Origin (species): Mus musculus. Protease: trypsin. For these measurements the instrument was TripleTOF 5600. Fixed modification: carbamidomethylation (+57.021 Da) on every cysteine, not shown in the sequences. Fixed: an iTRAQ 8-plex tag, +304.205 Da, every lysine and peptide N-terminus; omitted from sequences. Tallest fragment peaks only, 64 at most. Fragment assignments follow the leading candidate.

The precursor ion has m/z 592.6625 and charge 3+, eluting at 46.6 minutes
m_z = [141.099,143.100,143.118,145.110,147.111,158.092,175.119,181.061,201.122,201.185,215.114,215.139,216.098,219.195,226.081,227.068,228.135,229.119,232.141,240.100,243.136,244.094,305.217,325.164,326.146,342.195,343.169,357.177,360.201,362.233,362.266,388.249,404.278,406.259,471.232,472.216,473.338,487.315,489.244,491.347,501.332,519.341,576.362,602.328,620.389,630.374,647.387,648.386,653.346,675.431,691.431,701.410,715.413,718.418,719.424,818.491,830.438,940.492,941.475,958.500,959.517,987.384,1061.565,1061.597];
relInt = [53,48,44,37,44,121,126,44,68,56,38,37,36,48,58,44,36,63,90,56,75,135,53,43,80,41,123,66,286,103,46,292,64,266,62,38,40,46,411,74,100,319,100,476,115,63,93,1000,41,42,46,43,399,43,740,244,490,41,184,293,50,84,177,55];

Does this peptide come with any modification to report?
None to report.

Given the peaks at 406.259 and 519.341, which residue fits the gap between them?
A difference of 113.082 is observed; it matches leucine or isoleucine (L/I), residue mass 113.084.

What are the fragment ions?
175.12 y1 +R, 232.14 y2 +G, 360.20 y3 +Q, 489.24 y4 +E, 602.33 y5 +L, 715.41 y6 +L, 830.44 y7 +D, 958.50 y8 +Q, 406.26 b1 +T, 519.34 b2 +L, 648.39 b3 +E, 719.42 b4 +A, 818.49 b5 +V, 1061.57 b7 +QD, 158.09 y1-NH3, 215.11 y2-NH3, 343.17 y3-NH3, 471.23 y4-H2O, 472.22 y4-NH3, 940.49 y8-H2O, 941.48 y8-NH3, 501.33 b2-H2O, 630.37 b3-H2O, 701.41 b4-H2O, 491.35 a2, 620.39 a3, 691.43 a4, 201.12 internal DL-CO, 215.14 internal LE-CO, 216.10 internal QD-CO, 228.14 internal VQ, 229.12 internal DL, 243.14 internal LE, 244.09 internal QD, 357.18 internal QDL

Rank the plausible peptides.
* TLEAVQDLLEQGR, 99%

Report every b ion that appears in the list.
b1, b2, b3, b4, b5 and b7.

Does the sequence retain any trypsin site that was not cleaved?
Missed sites: 0.